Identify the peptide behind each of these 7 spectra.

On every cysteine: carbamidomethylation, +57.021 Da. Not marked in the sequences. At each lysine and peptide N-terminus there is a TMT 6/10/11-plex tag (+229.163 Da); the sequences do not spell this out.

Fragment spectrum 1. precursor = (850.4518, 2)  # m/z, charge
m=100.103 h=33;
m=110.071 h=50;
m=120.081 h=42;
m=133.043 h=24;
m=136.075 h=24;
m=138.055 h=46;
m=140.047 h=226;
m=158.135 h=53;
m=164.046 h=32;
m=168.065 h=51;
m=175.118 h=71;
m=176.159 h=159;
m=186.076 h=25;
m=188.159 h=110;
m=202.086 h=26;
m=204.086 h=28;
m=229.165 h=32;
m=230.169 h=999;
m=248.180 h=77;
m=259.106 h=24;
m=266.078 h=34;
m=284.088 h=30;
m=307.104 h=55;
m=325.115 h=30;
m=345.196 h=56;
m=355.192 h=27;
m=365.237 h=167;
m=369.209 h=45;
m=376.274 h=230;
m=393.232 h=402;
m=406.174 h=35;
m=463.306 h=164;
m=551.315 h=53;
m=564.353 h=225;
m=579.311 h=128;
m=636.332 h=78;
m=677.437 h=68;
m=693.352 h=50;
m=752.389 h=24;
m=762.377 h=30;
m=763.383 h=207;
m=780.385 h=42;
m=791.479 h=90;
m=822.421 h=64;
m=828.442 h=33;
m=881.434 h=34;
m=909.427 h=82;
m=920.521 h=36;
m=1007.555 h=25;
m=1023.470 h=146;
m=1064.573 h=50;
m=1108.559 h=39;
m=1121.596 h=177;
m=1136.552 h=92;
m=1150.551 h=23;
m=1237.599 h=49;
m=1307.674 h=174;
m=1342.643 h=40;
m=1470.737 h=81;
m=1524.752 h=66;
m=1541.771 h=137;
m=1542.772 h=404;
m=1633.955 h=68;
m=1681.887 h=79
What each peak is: 376.274 is y1 +K, 463.306 is y2 +S, 564.353 is y3 +T, 677.437 is y4 +I, 791.479 is y5 +N, 920.521 is y6 +E, 1007.555 is y7 +S, 1064.573 is y8 +G, 1121.596 is y9 +G, 1307.674 is y10 +W, 393.232 is b1 +Y, 579.311 is b2 +W, 636.332 is b3 +G, 693.352 is b4 +G, 780.385 is b5 +S, 909.427 is b6 +E, 1023.470 is b7 +N, 1136.552 is b8 +I, 1237.599 is b9 +T, 762.377 is b5-H2O, 365.237 is a1, 551.315 is a2, 752.389 is a5, 881.434 is a6, 1108.559 is a8, 136.075 is imm Y, 230.169 is cleaved tag
Peptide: YWGGSENITSK
Posterior probability: 90%

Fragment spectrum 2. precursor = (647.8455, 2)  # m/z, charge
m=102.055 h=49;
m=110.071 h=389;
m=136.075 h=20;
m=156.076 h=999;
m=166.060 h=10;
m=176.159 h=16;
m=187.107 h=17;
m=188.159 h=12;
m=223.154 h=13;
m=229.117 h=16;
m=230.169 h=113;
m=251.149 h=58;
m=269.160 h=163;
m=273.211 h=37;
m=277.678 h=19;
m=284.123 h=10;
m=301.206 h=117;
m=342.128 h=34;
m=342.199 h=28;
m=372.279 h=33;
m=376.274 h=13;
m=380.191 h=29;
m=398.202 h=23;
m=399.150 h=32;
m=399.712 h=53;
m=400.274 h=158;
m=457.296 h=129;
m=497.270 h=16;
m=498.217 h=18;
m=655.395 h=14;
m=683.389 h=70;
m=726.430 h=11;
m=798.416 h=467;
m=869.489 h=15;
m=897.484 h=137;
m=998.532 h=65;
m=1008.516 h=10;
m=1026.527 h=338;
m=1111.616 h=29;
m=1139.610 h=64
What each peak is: 156.076 is y1 +H, 269.160 is y2 +L, 398.202 is y3 +E, 497.270 is y4 +V, 301.206 is b1 +A, 400.274 is b2 +V, 457.296 is b3 +G, 683.389 is b5 +PE, 798.416 is b6 +D, 897.484 is b7 +V, 1026.527 is b8 +E, 1139.610 is b9 +L, 251.149 is y2-H2O, 380.191 is y3-H2O, 1008.516 is b8-H2O, 273.211 is a1, 372.279 is a2, 655.395 is a5, 869.489 is a7, 998.532 is a8, 1111.616 is a9, 229.117 is internal VE, 284.123 is internal GPE, 342.128 is internal PED, 342.199 is internal VEL, 399.150 is internal GPED, 102.055 is imm E, 110.071 is imm H, 230.169 is cleaved tag
Peptide: AVGPEDVELH
Posterior probability: 99%

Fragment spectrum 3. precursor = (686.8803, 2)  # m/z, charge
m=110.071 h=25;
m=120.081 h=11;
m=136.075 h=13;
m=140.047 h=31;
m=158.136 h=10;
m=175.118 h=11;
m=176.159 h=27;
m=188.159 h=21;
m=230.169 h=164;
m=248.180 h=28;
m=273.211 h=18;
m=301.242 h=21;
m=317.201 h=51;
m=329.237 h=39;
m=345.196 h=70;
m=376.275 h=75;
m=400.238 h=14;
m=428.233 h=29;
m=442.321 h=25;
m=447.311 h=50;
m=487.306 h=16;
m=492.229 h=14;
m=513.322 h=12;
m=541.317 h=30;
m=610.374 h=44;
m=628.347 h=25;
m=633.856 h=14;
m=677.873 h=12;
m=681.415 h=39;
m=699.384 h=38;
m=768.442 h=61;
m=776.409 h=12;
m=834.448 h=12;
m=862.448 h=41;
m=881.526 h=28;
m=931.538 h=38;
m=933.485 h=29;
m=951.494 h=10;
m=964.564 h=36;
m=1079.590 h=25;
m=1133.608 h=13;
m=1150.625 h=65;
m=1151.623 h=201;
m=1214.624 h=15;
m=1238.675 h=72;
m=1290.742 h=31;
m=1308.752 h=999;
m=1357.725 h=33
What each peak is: 376.275 is y1 +K, 447.311 is y2 +A, 610.374 is y3 +Y, 681.415 is y4 +A, 768.442 is y5 +S, 881.526 is y6 +L, 345.196 is b1 +D, 492.229 is b2 +M[Oxidation], 964.564 is y7-CH4SO, 428.233 is b2-CH4SO, 541.317 is b3-CH4SO, 628.347 is b4-CH4SO, 699.384 is b5-CH4SO, 862.448 is b6-CH4SO, 933.485 is b7-CH4SO, 317.201 is a1, 677.873 is p-H2O^2, 136.075 is imm Y, 230.169 is cleaved tag
Peptide: DM[Oxidation]LSAYAK
Posterior probability: 99%

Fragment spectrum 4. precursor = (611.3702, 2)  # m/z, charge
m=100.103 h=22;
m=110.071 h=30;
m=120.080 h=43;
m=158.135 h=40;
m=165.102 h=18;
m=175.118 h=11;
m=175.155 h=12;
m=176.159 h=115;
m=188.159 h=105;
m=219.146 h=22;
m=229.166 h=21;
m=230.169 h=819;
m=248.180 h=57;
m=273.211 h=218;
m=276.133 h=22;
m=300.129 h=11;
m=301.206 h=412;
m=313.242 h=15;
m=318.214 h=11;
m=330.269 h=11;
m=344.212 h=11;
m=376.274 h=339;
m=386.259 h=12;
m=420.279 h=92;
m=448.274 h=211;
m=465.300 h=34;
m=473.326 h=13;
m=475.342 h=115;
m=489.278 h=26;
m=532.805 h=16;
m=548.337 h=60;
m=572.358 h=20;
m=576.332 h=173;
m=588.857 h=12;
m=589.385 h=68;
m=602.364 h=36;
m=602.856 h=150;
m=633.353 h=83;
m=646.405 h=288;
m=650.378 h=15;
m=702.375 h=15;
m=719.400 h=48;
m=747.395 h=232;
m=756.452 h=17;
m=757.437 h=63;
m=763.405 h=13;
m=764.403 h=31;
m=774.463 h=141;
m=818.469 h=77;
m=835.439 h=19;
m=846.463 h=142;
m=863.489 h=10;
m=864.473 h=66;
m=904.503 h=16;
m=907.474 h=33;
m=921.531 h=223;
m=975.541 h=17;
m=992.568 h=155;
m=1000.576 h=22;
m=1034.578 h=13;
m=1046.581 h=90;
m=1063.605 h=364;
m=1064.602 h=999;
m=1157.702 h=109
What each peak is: 376.274 is y1 +K, 475.342 is y2 +V, 589.385 is y3 +N, 646.405 is y4 +G, 774.463 is y5 +Q, 921.531 is y6 +F, 301.206 is b1 +A, 448.274 is b2 +F, 576.332 is b3 +Q, 633.353 is b4 +G, 747.395 is b5 +N, 846.463 is b6 +V, 572.358 is y3-NH3, 757.437 is y5-NH3, 904.503 is y6-NH3, 273.211 is a1, 420.279 is a2, 548.337 is a3, 719.400 is a5, 818.469 is a6, 602.364 is p-H2O^2, 602.856 is p-NH3^2, 276.133 is internal FQ, 300.129 is internal QGN, 120.080 is imm F, 230.169 is cleaved tag
Peptide: AFQGNVK
Posterior probability: 99%

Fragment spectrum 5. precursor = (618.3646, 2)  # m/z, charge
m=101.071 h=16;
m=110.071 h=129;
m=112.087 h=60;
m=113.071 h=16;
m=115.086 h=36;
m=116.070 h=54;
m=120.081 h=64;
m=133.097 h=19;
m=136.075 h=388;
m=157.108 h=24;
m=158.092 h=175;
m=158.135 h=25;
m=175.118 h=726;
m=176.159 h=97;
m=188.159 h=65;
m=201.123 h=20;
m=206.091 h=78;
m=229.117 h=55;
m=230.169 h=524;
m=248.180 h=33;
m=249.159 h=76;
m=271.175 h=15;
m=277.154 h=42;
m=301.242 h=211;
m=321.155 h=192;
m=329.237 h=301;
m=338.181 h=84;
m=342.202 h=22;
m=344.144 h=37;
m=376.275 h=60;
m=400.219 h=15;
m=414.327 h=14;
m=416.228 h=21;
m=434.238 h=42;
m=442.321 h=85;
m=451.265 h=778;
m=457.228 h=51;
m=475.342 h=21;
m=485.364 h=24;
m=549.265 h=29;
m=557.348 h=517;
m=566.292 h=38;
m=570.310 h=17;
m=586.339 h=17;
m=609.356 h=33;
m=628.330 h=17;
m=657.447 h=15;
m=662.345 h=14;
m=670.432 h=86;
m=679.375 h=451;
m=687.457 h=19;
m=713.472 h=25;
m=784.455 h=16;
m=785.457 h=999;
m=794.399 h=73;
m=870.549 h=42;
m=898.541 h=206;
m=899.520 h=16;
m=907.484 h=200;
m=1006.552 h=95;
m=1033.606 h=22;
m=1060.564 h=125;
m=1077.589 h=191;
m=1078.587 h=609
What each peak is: 175.118 is y1 +R, 338.181 is y2 +Y, 451.265 is y3 +L, 566.292 is y4 +D, 679.375 is y5 +L, 794.399 is y6 +D, 907.484 is y7 +L, 329.237 is b1 +V, 442.321 is b2 +L, 557.348 is b3 +D, 670.432 is b4 +L, 785.457 is b5 +D, 898.541 is b6 +L, 157.108 is y1-H2O, 158.092 is y1-NH3, 321.155 is y2-NH3, 434.238 is y3-NH3, 549.265 is y4-NH3, 662.345 is y5-NH3, 301.242 is a1, 414.327 is a2, 870.549 is a6, 609.356 is p-H2O^2, 201.123 is internal LD-CO, 229.117 is internal LD, 249.159 is internal LY-CO, 277.154 is internal LY, 342.202 is internal LDL, 344.144 is internal DLD, 457.228 is internal LDLD, 112.087 is imm R-NH3, 136.075 is imm Y, 230.169 is cleaved tag
Peptide: VLDLDLYR
Posterior probability: 99%

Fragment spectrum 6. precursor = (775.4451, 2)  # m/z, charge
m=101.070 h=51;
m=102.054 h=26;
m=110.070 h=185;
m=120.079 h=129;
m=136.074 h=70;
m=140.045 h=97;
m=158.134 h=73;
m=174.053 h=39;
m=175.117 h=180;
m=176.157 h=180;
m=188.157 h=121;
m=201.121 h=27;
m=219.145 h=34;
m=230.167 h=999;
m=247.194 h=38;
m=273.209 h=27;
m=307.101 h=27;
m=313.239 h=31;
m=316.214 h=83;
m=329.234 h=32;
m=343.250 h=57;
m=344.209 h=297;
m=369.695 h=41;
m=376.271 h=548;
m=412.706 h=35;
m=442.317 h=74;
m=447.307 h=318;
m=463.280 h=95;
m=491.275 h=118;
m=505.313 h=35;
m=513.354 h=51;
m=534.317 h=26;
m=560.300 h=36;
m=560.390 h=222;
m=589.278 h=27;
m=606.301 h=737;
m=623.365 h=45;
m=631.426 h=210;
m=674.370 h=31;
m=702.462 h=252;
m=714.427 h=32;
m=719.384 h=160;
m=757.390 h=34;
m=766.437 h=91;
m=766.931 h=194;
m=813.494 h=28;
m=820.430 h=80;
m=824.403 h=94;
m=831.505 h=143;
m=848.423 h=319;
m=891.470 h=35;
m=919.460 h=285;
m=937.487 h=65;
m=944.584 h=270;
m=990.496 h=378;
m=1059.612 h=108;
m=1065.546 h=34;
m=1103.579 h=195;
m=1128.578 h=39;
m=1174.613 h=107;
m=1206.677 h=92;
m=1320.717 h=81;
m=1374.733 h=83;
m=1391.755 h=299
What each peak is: 376.271 is y1 +K, 447.307 is y2 +A, 560.390 is y3 +L, 631.426 is y4 +A, 702.462 is y5 +A, 831.505 is y6 +E, 944.584 is y7 +L, 1059.612 is y8 +D, 1206.677 is y9 +F, 344.209 is b1 +N, 491.275 is b2 +F, 606.301 is b3 +D, 719.384 is b4 +L, 848.423 is b5 +E, 919.460 is b6 +A, 990.496 is b7 +A, 1103.579 is b8 +L, 1174.613 is b9 +A, 813.494 is y6-H2O, 589.278 is b3-NH3, 316.214 is a1, 463.280 is a2, 820.430 is a5, 891.470 is a6, 766.437 is p-H2O^2, 766.931 is p-NH3^2, 102.054 is imm E, 120.079 is imm F, 230.167 is cleaved tag
Peptide: NFDLEAALAK
Posterior probability: 99%

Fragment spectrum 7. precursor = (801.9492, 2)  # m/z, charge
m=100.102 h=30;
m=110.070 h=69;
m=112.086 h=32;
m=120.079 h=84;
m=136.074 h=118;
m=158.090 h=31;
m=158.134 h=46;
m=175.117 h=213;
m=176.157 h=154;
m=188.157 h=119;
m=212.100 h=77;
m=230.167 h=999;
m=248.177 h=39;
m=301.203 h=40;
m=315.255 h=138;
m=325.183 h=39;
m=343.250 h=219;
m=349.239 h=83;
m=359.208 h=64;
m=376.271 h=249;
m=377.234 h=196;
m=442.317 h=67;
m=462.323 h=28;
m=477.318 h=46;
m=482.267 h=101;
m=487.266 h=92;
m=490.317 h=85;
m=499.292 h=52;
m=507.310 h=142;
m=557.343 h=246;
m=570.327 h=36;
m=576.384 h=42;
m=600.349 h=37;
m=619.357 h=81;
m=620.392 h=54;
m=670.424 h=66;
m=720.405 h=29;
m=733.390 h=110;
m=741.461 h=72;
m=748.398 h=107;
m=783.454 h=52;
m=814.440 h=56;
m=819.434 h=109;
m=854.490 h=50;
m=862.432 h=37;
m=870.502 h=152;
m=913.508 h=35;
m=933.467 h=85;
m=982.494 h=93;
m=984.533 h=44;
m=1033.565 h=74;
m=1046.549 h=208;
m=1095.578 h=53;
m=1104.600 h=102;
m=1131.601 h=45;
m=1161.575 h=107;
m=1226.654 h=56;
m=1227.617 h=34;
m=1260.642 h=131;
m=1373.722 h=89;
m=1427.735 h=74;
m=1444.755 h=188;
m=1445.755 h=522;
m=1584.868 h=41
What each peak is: 175.117 is y1 +R, 499.292 is y4 +PNL, 570.327 is y5 +A, 733.390 is y6 +Y, 862.432 is y7 +E, 933.467 is y8 +A, 1046.549 is y9 +L, 1161.575 is y10 +D, 1260.642 is y11 +V, 343.250 is b1 +L, 442.317 is b2 +V, 557.343 is b3 +D, 670.424 is b4 +L, 741.461 is b5 +A, 870.502 is b6 +E, 1033.565 is b7 +Y, 1104.600 is b8 +A, 158.090 is y1-NH3, 482.267 is y4-NH3, 315.255 is a1, 325.183 is internal PNL, 112.086 is imm R-NH3, 136.074 is imm Y, 230.167 is cleaved tag
Peptide: LVDLAEYAPNLR
Posterior probability: 99%

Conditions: Species sampled: Nematostella vectensis. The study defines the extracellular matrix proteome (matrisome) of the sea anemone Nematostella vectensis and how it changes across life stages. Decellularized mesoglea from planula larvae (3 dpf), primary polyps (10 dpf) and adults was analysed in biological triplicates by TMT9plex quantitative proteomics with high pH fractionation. Mesoglea decellularized with N-lauryl-sarcosinate and water washes; proteins solubilized in 1 M DTT at 90 °C, TCA precipitated, SP3 trypsin digestion, TMT10plex labelling pooled as TMT9plex, offline high pH RP fractionation, LC-MS/MS on Q Exactive. Enzymatic digestion was performed using trypsin. Recorded on Q Exactive.